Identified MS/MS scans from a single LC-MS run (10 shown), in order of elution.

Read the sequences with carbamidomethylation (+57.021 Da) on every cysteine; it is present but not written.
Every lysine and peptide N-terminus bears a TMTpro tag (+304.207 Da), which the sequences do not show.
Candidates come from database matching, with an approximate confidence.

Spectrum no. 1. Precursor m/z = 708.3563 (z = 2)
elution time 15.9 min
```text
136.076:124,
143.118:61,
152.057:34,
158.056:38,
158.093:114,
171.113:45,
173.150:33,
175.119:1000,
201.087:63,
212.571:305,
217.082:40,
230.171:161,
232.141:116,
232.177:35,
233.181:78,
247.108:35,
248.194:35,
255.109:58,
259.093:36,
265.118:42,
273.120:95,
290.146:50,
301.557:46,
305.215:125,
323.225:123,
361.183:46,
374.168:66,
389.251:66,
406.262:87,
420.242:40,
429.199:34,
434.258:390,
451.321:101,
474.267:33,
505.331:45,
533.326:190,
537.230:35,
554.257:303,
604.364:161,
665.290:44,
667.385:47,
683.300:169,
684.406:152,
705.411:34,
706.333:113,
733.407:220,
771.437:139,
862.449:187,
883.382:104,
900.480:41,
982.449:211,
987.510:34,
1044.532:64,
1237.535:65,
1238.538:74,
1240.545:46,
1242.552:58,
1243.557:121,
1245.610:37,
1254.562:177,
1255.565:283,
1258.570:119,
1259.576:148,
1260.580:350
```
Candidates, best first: {"EVAEEYTDR": "very high"}
Measured neutral mass: 1414.698 Da
What each peak is:
  175.119 y1
  290.146 y2
  554.257 y4
  683.300 y5
  883.382 y7
  982.449 y8
  434.258 b1
  533.326 b2
  604.364 b3
  733.407 b4
  862.449 b5
  158.093 y1-NH3
  273.120 y2-NH3
  374.168 y3-NH3
  537.230 y4-NH3
  665.290 y5-H2O
  406.262 a1
  505.331 a2
  705.411 a4
  143.118 internal VA-CO
  171.113 internal VA
  201.087 internal AE
  217.082 internal TD
  247.108 internal YT-H2O
  259.093 internal EE
  265.118 internal YT
  429.199 internal VAEE
  136.076 Imm-Y
  305.215 intact tag

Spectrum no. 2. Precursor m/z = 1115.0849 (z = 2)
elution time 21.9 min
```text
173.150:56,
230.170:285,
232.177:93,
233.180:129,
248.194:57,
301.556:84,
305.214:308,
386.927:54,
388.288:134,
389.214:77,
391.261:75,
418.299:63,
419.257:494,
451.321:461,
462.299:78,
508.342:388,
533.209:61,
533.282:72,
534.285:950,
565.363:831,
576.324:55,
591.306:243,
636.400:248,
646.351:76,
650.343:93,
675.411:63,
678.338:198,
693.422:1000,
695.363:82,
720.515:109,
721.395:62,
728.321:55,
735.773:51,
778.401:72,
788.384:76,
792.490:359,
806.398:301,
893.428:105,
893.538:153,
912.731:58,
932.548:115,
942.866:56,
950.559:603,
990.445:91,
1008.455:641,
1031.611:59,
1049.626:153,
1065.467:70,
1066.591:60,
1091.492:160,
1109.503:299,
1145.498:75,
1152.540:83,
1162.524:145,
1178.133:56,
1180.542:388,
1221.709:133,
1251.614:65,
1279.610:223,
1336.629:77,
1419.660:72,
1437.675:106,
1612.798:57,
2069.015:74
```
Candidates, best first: {"NDGSQSDTAVGTVGAGGK": "very high"}
Protein match: Regulating synaptic membrane exocytosis protein 1 (Rims1, Q9JIR4)
Protein's organism: Rattus norvegicus
Measured neutral mass: 2228.155 Da
What each peak is:
  451.321 y1
  508.342 y2
  565.363 y3
  636.400 y4
  693.422 y5
  792.490 y6
  893.538 y7
  950.559 y8
  1049.626 y9
  1221.709 y11
  419.257 b1
  534.285 b2
  591.306 b3
  678.338 b4
  806.398 b5
  893.428 b6
  1008.455 b7
  1109.503 b8
  1180.542 b9
  1279.610 b10
  1336.629 b11
  1437.675 b12
  932.548 y8-H2O
  1031.611 y9-H2O
  788.384 b5-H2O
  990.445 b7-H2O
  1091.492 b8-H2O
  1162.524 b9-H2O
  1419.660 b12-H2O
  391.261 a1
  650.343 a4
  778.401 a5
  1152.540 a9
  1251.614 a10
  305.214 intact tag

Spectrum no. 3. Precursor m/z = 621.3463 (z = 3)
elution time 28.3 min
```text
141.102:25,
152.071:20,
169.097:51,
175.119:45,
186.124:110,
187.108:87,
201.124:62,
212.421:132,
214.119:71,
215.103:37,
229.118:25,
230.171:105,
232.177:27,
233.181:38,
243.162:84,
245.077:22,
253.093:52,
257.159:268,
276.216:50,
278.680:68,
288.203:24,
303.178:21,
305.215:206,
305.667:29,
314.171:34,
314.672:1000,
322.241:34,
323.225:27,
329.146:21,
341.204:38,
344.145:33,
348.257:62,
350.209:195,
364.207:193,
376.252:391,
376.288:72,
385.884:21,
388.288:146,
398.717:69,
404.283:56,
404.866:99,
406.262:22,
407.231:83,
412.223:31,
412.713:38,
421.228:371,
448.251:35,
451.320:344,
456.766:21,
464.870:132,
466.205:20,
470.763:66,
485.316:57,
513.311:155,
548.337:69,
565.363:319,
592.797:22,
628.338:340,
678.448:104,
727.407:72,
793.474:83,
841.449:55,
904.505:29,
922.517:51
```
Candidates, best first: {"AHDVNVEDLNK": "very high"}
Measured neutral mass: 1861.017 Da
What each peak is:
  451.320 y1
  565.363 y2
  678.448 y3
  793.474 y4
  922.517 y5
  376.252 b1
  513.311 b2
  257.159 b2++
  628.338 b3
  314.672 b3++
  727.407 b4
  364.207 b4++
  841.449 b5
  421.228 b5++
  470.763 b6++
  592.797 b8++
  548.337 y2-NH3
  904.505 y5-H2O
  305.667 b3-H2O++
  412.223 b5-H2O++
  412.713 b5-NH3++
  348.257 a1
  485.316 a2
  186.124 internal VN-CO
  187.108 internal DV-CO
  201.124 internal VE-CO
  214.119 internal VN
  215.103 internal DV
  229.118 internal VE
  245.077 internal ED
  253.093 internal HD
  329.146 internal DVN
  344.145 internal VED
  466.205 internal HDVN
  305.215 intact tag

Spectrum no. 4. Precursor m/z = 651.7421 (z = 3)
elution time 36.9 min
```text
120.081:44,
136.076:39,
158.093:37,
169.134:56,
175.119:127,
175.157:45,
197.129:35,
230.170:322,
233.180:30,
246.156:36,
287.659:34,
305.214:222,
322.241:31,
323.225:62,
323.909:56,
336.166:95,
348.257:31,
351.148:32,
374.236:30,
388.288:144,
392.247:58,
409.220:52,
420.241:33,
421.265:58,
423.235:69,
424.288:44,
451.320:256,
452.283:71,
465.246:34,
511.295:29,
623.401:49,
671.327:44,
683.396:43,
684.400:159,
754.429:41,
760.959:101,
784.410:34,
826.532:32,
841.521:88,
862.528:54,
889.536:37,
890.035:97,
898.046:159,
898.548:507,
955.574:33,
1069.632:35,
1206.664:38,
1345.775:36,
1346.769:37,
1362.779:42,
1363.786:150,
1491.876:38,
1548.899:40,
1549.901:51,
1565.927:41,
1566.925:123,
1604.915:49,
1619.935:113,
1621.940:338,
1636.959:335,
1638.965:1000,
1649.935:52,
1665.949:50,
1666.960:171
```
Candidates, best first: {"FKVESFRK": "high"}
Protein match: Phosphatidylethanolamine-binding protein 1 (Pebp1, P31044)
Protein's organism: Rattus norvegicus
Measured neutral mass: 1952.204 Da
What each peak is:
  451.320 y1
  841.521 y4
  421.265 y4++
  1069.632 y6
  452.283 b1
  424.288 a1
  120.081 Imm-F
  305.214 intact tag

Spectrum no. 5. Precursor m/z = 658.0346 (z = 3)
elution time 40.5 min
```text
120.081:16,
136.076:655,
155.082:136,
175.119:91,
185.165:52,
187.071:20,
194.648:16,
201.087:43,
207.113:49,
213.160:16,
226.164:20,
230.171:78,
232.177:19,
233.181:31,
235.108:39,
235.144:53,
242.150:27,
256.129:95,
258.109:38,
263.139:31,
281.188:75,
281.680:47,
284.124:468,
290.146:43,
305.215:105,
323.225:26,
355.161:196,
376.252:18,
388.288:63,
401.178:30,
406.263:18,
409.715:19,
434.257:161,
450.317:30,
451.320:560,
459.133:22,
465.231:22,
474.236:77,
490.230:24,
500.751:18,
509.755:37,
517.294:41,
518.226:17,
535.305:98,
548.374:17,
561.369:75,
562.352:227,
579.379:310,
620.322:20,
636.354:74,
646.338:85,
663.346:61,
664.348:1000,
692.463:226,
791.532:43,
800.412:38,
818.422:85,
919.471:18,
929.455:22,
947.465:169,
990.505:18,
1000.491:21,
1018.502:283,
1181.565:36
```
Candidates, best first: {"ETEPGEAYVIQK": "very high"}
Protein match: Microtubule-associated protein 1B (Map1b, P15205)
Protein's organism: Rattus norvegicus
Measured neutral mass: 1971.082 Da
What each peak is:
  451.320 y1
  226.164 y1++
  579.379 y2
  692.463 y3
  791.532 y4
  434.257 b1
  535.305 b2
  664.348 b3
  818.422 b5
  947.465 b6
  1018.502 b7
  1181.565 b8
  561.369 y2-H2O
  562.352 y2-NH3
  281.680 y2-NH3++
  517.294 b2-H2O
  646.338 b3-H2O
  800.412 b5-H2O
  929.455 b6-H2O
  1000.491 b7-H2O
  406.263 a1
  636.354 a3
  919.471 a6
  990.505 a7
  155.082 internal PG
  185.165 internal VI-CO
  187.071 internal GE
  201.087 internal EA
  207.113 internal AY-CO
  213.160 internal VI
  235.108 internal AY
  235.144 internal YV-CO
  242.150 internal IQ
  258.109 internal GEA
  263.139 internal YV
  284.124 internal EPG
  355.161 internal PGEA
  518.226 internal PGEAY
  136.076 Imm-Y
  305.215 intact tag

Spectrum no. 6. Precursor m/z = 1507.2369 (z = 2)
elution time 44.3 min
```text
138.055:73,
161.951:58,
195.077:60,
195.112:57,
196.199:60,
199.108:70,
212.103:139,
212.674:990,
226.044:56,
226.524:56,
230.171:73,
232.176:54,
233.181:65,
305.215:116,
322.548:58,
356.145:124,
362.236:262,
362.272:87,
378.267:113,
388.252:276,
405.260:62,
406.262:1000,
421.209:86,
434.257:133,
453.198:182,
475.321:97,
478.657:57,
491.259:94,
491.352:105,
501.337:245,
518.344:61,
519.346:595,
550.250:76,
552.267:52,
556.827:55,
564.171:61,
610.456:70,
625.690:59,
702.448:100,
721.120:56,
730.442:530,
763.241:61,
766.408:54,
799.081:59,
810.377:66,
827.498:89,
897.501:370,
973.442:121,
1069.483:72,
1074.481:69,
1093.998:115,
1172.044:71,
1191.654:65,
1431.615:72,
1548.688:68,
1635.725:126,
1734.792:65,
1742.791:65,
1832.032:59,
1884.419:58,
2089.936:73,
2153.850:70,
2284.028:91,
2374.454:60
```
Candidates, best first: {"TLPNPPPEEVSTGTQSTYSTMGTASR": "high"}
Protein match: Protein piccolo (Pclo, Q9JKS6)
Protein's organism: Rattus norvegicus
Measured neutral mass: 3012.459 Da
What each peak is:
  491.259 y5
  810.377 y8
  973.442 y9
  1074.481 y10
  1548.688 y15
  1635.725 y16
  1734.792 y17
  2089.936 y20
  1093.998 y21++
  2284.028 y22
  406.262 b1
  519.346 b2
  730.442 b4
  827.498 b5
  501.337 b2-H2O
  378.267 a1
  491.352 a2
  702.448 a4
  195.112 internal PP
  212.103 internal PN
  356.145 internal PEE
  421.209 internal PPPE
  453.198 internal PPEE
  550.250 internal PPPEE
  552.267 internal PPEEV
  305.215 intact tag

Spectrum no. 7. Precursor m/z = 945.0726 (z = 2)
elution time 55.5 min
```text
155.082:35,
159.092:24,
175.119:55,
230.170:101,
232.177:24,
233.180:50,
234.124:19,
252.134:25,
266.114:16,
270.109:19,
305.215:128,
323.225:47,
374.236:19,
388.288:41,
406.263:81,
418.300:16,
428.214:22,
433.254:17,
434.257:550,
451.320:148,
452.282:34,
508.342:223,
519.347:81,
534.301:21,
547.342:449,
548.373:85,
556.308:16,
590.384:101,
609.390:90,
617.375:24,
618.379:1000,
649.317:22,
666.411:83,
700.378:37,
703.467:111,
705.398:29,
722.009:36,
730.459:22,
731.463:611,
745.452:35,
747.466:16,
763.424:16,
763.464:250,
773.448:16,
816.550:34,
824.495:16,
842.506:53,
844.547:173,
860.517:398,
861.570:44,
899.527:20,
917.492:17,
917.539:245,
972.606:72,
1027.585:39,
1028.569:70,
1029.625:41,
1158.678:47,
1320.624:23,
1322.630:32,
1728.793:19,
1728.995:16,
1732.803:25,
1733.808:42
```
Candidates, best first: {"ELAIIQGPPGTGK": "very high"}
Measured neutral mass: 1888.131 Da
What each peak is:
  451.320 y1
  508.342 y2
  609.390 y3
  666.411 y4
  763.464 y5
  860.517 y6
  917.539 y7
  1158.678 y9
  434.257 b1
  547.342 b2
  618.379 b3
  731.463 b4
  844.547 b5
  972.606 b6
  1029.625 b7
  745.452 y5-H2O
  842.506 y6-H2O
  899.527 y7-H2O
  1027.585 y8-H2O
  1028.569 y8-NH3
  406.263 a1
  519.347 a2
  590.384 a3
  703.467 a4
  816.550 a5
  155.082 internal GP
  252.134 internal GPP
  305.215 intact tag

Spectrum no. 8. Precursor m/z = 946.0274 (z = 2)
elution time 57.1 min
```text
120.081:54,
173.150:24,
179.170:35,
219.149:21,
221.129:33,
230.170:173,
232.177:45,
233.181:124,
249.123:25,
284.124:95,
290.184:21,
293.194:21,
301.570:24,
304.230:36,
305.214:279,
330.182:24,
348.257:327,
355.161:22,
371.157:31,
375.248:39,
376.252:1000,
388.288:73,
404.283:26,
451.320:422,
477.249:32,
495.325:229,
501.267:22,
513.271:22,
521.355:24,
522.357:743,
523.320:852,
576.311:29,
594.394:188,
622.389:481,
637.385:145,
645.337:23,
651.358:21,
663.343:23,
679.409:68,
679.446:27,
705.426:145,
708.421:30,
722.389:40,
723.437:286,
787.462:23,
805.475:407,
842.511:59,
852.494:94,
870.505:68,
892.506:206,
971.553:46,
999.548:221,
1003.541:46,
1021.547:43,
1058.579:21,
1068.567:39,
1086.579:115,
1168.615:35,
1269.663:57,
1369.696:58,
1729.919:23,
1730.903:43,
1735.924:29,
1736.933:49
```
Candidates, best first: {"RSVSASYQADAK": "high"}
Measured neutral mass: 1890.040 Da
What each peak is:
  451.320 y1
  522.357 y2
  637.385 y3
  708.421 y4
  999.548 y6
  1086.579 y7
  805.475 b5
  892.506 b6
  1369.696 b10
  1068.567 y7-H2O
  663.343 y10-H2O++
  787.462 b5-H2O
  305.214 intact tag

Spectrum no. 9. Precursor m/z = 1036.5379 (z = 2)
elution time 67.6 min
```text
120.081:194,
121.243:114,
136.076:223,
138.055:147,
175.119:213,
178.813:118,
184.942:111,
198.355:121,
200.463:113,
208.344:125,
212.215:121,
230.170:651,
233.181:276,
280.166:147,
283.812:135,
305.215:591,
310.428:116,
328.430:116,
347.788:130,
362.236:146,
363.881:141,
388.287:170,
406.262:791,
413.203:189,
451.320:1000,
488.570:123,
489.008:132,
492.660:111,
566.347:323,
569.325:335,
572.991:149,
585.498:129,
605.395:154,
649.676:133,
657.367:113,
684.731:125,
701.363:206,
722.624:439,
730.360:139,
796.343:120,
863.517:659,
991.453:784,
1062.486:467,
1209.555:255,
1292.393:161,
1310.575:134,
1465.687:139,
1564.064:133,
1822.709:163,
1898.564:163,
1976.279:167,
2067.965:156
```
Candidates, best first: {"TYCFDAFPSIDK": "very high"}
Measured neutral mass: 2071.061 Da
What each peak is:
  451.320 y1
  566.347 y2
  863.517 y5
  406.262 b1
  569.325 b2
  991.453 b5
  1062.486 b6
  1209.555 b7
  701.363 a3
  413.203 internal PSID
  120.081 Imm-F
  136.076 Imm-Y
  305.215 intact tag

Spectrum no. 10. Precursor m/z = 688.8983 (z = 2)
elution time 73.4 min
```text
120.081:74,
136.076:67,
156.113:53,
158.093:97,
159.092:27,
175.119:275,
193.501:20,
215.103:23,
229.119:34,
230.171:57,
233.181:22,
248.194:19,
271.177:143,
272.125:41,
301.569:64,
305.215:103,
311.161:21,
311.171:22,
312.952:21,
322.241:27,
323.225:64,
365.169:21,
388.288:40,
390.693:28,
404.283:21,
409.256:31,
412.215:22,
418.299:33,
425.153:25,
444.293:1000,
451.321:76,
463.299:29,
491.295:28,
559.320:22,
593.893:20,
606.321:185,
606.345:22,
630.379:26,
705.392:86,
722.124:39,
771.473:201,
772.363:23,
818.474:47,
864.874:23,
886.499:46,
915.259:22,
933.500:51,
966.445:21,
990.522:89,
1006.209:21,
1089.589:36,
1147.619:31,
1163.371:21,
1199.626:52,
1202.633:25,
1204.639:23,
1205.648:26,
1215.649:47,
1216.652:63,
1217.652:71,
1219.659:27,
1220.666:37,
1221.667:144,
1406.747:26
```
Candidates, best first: {"WDVLDGVIR": "very high"}
Protein match: Neuron navigator 3 (Nav3, A0A8I6ANV3)
Protein's organism: Rattus norvegicus
Measured neutral mass: 1375.782 Da
What each peak is:
  175.119 y1
  444.293 y4
  559.320 y5
  771.473 y7
  886.499 y8
  491.295 b1
  606.321 b2
  705.392 b3
  818.474 b4
  933.500 b5
  990.522 b6
  1089.589 b7
  158.093 y1-NH3
  271.177 y2-NH3
  463.299 a1
  215.103 internal DV
  229.119 internal LD
  272.125 internal DGV
  159.092 Imm-W
  305.215 intact tag

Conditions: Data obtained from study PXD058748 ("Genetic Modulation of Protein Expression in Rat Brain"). The sample under study is from Rattus norvegicus. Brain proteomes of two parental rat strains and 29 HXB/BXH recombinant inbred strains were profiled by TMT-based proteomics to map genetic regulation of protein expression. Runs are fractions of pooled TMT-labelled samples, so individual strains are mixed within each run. Sample details: material: whole brain. Protease for the digest: trypsin. The instrument was Orbitrap Fusion, and the fragmentation method was HCD.